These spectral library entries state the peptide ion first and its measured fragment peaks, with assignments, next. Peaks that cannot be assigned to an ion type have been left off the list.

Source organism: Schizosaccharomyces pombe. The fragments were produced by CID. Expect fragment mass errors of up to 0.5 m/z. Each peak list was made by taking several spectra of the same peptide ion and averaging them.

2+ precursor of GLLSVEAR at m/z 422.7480
143.2 5 a2
171.1 8 b2
175.2 3 y1
246.2 5 y2
284.2 11 b3
337.6 22 y6++
371.3 10 b4
372.3 1 b4 isotope
375.2 26 y3
376.2 2 y3 isotope
413.6 100 prec-H2O++
452.2 10 b5-H2O
470.3 10 b5
474.3 19 y4
475.4 3 y4 isotope
561.3 57 y5
562.4 4 y5 isotope
581.4 8 b6-H2O
582.3 3 b6-H2O isotope
599.4 4 b6
670.3 3 b7
674.4 44 y6
675.5 4 y6 isotope
Est. probability: 99%

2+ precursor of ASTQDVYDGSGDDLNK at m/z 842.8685
261.2 8 y2
374.5 4 y3
503.3 5 b5
584.1 9 b6-H2O
602.3 13 b6
604.3 16 y5
661.5 13 y6
704.4 13 y13-H2O++
737.3 10 a7
748.2 10 y7 or b7-NH3
754.9 54 y14-H2O++
763.8 5 y14++
765.3 2 b7
805.3 60 y8
806.4 9 y8 isotope
834.2 36 prec-H2O++
880.6 11 b8
920.5 36 y9
1066.5 9 y10-NH3
1083.4 100 y10
1084.4 34 y10 isotope
1182.3 21 y11
1196.5 11 b12
1297.6 21 y12
1424.5 10 b14
1425.3 5 b14 isotope
1520.7 4 b15-H2O
1538.6 4 b15
Est. probability: 99%